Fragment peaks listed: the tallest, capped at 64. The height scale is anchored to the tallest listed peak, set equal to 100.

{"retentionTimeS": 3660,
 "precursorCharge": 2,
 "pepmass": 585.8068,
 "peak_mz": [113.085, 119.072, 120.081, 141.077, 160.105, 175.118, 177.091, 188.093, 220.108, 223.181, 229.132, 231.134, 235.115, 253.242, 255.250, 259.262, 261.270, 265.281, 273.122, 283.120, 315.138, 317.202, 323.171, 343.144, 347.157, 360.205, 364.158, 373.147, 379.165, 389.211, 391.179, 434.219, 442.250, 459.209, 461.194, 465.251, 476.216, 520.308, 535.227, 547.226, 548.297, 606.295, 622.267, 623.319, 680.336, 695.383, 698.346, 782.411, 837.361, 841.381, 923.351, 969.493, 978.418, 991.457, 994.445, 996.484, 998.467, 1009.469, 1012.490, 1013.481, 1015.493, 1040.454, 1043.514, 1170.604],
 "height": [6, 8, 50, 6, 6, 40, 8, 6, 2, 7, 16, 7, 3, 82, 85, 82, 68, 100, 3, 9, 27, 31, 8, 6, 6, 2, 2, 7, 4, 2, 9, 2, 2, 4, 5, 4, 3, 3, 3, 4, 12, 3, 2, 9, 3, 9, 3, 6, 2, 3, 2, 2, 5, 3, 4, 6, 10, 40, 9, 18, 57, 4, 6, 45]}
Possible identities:
#1 (+304.21)-ADGYAVDR [25%]
Observed mass: 1169.599 Da
Fragment annotation: 175.118 y(1); 389.211 y(3); 623.319 y(5); 680.336 y(6); 548.297 b(3); 782.411 b(5); 996.484 b(7); 273.122 y(2)-NH3; 606.295 y(5)-NH3; 520.308 a(3); 1170.604 prec

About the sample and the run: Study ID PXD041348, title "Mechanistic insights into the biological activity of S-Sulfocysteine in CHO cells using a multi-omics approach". Sample organism: Cricetulus griseus. Cell pellets lysed in RIPA, reduced/alkylated, on-bead trypsin digestion (KingFisher), TMTpro 16plex labeling, mixed, high-pH reversed-phase fractionation; nanoLC on Aurora C18 column with timsTOF Pro in DDA-PASEF positive mode. Sample details: run type: fraction series; strain: CHO-K1 GS; material: cells; extract: tryptic peptides, high pH reversed-phase fraction; fraction: fraction 1. Cleaved with trypsin. The instrument used was timsTOF Pro.